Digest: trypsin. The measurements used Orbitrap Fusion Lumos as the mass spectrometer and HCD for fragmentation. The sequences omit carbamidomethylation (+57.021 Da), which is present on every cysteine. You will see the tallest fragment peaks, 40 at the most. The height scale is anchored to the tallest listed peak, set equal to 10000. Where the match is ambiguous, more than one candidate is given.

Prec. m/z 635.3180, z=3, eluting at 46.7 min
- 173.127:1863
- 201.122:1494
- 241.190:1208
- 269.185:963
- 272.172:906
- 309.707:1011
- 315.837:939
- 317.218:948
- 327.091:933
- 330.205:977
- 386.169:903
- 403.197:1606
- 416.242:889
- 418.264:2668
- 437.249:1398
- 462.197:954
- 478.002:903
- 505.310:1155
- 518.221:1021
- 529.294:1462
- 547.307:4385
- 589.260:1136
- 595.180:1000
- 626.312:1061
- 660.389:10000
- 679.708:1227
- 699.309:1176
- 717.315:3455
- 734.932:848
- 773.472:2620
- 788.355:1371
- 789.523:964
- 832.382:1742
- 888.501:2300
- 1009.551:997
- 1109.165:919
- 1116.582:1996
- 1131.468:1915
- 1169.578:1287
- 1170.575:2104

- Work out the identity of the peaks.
  y(3) at 317.218; y(4) at 418.264; y(5) at 547.307; y(6) at 660.389; y(7) at 773.472; y(8) at 888.501; y(11) at 1116.582; b(4) at 403.197; b(6) at 589.260; b(7) at 717.315; b(8) at 788.355; b(12) at 1131.468; y(4)-NH3^2 at 201.122; y(5)-H2O at 529.294; b(7)-H2O at 699.309; internal-ADQA at 386.169; internal-FADQ at 462.197; internal-PSFAD at 518.221

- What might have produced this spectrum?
  APSFADQAGGNDLLETGIK (prob. 0.99)

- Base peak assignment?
  m/z 660.389 represents y(6), namely the last 6 residues (LETGIK), charge 1+.

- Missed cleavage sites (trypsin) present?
  None present.